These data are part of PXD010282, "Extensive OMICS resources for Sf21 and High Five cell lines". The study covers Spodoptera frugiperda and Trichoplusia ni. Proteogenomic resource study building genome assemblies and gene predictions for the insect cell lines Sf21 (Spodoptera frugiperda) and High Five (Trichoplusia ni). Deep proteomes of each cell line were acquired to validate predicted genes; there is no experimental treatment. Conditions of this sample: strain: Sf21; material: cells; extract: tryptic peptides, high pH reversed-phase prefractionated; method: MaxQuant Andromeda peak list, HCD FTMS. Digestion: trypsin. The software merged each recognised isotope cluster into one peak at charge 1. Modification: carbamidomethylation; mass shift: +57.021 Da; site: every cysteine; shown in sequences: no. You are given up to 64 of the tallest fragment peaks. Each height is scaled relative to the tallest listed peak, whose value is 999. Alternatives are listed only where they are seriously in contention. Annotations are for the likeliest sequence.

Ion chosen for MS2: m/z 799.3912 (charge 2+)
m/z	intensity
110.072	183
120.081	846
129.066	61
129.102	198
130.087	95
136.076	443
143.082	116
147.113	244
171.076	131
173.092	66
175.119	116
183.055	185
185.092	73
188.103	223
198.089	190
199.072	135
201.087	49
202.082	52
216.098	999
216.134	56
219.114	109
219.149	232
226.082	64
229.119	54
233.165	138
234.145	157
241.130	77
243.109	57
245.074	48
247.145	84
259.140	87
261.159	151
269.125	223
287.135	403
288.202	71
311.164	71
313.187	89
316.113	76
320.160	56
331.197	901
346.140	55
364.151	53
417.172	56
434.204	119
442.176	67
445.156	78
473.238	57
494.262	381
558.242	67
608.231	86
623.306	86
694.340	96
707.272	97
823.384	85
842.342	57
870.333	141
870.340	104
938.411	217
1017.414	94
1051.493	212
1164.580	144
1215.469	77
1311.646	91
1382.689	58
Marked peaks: y1 at 147.113; y2 at 234.145; y3 at 331.197; y4 at 494.262; y5 at 623.306; y6 at 694.340; y7 at 823.384; y8 at 938.411; y9 at 1051.493; y10 at 1164.580; y11 at 1311.646; y12 at 1382.689; b2 at 216.098; b3 at 287.135; b4 at 434.204; y1-H2O at 129.102; y1-NH3 at 130.087; y2-H2O at 216.134; y3-H2O at 313.187; b2-H2O at 198.089; b2-NH3 at 199.072; b3-H2O at 269.125; a2 at 188.103; a3 at 259.140; internal-TA at 173.092; internal-PS at 185.092; internal-EA at 201.087; internal-AF at 219.114; internal-LD at 229.119; internal-FL-CO at 233.165; internal-FL at 261.159; internal-DEA at 316.113; internal-TAF at 320.160; internal-AEY-H2O at 346.140; internal-AEY at 364.151; internal-DEAE at 445.156; immonium F at 120.081; immonium Y at 136.076
Peptide: NTAFLLDEAEYPSK
Match probability: 99%
Calculated mass: 1596.7672 Da
Error: +0.4 ppm
Cleavages seen: 12 of 13
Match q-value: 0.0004
Measured neutral mass: 1596.768 Da
Order taken from the database: N1-T2